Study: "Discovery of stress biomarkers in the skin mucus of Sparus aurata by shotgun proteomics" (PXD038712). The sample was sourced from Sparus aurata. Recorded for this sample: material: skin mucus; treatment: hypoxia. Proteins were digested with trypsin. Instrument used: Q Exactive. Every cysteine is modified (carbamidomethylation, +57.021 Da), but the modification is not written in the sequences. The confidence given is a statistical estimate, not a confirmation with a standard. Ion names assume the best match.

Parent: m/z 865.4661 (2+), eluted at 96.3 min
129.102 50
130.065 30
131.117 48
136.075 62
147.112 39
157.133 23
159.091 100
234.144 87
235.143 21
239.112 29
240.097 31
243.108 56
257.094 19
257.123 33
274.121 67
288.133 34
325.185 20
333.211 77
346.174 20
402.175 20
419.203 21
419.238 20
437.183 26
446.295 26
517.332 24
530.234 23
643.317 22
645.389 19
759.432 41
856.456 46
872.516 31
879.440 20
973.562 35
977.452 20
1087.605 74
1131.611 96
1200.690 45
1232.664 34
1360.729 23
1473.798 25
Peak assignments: {"y1-H2O": 129.10, "y1": 147.11, "immonium W": 159.09, "y2": 234.14, "int NQ": 243.11, "b2": 288.13, "y3": 333.21, "b3": 402.18, "y4": 446.30, "y5": 517.33, "b4": 530.23, "b5": 643.32, "y6": 645.39, "y7": 759.43, "parent-H2O++": 856.46, "y8": 872.52, "y9": 973.56, "y10": 1087.61, "y11": 1200.69}
Proposed sequence: WTNQLNTLNQAIVSK
Confidence: very high
Intensity explained: 55%; Bond coverage: 13 of 14; Source protein: COP9 signalosome complex subunit 2 (COPS2, A0A671TUL0); Observed mass: 1728.918 Da; Stretches of unproven order: W1-T2